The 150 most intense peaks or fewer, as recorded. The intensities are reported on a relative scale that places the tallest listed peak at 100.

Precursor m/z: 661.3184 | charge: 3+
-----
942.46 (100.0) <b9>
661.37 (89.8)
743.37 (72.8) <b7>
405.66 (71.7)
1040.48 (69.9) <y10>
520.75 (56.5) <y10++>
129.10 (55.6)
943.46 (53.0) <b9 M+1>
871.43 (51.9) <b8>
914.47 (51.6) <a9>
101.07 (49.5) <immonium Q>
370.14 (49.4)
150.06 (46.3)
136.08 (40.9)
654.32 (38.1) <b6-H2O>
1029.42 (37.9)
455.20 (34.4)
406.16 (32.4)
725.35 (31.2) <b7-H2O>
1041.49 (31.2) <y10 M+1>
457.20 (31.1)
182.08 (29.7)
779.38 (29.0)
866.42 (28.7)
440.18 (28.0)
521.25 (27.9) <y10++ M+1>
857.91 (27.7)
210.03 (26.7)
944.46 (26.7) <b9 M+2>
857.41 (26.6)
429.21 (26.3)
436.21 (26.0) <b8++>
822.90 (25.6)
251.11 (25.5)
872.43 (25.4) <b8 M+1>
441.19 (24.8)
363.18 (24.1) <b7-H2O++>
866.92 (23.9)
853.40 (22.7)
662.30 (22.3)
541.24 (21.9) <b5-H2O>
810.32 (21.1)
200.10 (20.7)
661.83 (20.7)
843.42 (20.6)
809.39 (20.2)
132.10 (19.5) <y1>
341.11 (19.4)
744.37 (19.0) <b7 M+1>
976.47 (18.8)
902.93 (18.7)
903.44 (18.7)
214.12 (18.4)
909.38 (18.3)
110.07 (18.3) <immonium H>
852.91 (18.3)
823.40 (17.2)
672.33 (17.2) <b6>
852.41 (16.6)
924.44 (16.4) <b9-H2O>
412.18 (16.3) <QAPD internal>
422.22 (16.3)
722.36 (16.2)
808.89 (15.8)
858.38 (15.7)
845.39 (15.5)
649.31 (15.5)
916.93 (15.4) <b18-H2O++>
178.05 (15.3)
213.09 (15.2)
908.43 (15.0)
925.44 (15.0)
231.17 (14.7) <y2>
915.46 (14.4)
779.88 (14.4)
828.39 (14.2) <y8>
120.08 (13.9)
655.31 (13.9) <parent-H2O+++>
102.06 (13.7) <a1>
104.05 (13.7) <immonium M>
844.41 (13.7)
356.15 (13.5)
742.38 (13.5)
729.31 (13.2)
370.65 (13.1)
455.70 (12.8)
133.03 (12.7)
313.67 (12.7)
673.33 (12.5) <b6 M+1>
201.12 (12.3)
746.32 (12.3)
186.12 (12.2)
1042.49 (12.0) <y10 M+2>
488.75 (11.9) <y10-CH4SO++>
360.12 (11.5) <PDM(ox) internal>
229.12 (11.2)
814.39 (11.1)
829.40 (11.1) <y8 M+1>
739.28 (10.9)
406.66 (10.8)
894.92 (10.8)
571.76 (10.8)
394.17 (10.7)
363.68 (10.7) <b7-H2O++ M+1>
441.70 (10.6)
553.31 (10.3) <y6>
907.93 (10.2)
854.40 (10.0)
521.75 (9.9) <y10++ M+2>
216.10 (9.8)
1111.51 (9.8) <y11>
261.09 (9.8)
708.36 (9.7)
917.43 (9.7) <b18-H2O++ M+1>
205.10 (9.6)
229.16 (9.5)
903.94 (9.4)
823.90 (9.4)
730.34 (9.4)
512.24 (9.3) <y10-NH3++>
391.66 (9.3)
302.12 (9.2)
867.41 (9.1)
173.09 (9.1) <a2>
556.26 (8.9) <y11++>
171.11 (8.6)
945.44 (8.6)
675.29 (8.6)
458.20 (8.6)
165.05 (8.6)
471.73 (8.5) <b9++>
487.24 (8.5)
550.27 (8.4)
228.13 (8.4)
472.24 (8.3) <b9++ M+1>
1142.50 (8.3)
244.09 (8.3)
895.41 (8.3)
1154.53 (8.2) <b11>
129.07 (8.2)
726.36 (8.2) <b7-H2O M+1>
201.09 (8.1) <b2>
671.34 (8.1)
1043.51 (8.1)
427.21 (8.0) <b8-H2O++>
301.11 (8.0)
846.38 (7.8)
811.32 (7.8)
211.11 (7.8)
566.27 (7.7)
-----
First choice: EASRDLAQAPDM(ox)QGGHAVL
Confidence: 90%
Mods: oxidation on M12
Calculated mass: 1980.9323 Da
Mass error: +0.5 ppm
Bonds covered: 9 of 18
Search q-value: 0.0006
From protein: Lethal(2) giant larvae protein homolog 1 (LLGL1, Q15334)
Taxon: Homo sapiens

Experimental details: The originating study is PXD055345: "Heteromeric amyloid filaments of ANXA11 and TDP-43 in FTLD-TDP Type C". Sample from Homo sapiens. Sample details: material: prefrontal cortex, sarkosyl-insoluble filament extract; clinical group: FTLD-TDP type C; extract: sarkosyl-insoluble, chymotrypsin digest; fraction: 1. Digestion: chymotrypsin. Spectra were acquired by HCD fragmentation; the instrument was Q Exactive Plus.